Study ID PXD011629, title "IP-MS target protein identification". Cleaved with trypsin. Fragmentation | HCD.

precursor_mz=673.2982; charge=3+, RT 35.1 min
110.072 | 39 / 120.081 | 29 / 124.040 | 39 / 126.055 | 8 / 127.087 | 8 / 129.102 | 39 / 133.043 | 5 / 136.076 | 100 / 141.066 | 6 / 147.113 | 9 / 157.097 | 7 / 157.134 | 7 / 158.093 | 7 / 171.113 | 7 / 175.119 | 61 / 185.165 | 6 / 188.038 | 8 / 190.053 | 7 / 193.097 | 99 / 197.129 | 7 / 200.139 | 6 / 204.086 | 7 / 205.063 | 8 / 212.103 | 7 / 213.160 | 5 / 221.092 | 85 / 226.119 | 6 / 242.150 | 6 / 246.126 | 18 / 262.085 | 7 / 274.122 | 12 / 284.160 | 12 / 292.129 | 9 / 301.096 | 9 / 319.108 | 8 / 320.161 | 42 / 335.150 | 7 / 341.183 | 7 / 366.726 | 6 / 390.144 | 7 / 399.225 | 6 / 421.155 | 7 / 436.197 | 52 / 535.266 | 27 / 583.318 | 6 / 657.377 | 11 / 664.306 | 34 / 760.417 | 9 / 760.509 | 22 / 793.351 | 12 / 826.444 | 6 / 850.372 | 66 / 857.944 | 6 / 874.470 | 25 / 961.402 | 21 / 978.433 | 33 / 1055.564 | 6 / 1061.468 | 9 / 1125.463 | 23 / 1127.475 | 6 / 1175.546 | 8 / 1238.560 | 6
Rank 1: GYVAAGTC(+57.02)LM(+15.99)QGEEVTC(+57.02)R
Estimated confidence: 0.99
Runners-up: nothing close
Elemental formula: C81H132N24O30S3; Species: Homo sapiens; Neutral mass: 2016.873 Da; Order taken from the database: G1-Y2, A4-C8
Matched peaks: 175.119 y1, 335.150 y2, 436.197 y3, 535.266 y4, 664.306 y5, 793.351 y6, 850.372 y7, 978.433 y8, 1125.463 y9, 1238.560 y10, 221.092 b2, 320.161 b3, 158.093 y1-NH3, 961.402 y8-NH3, 1061.468 y9-CH4SO, 193.097 a2, 171.113 int. VA, 242.150 int. VAA, 246.126 int. C(+57.02)L-CO, 262.085 int. TC(+57.02), 274.122 int. C(+57.02)L, 301.096 int. GTC(+57.02)-H2O, 319.108 int. GTC(+57.02), 390.144 int. AGTC(+57.02), 421.155 int. C(+57.02)LM(+15.99), 133.043 imm(C(cam)), 136.076 imm(Y)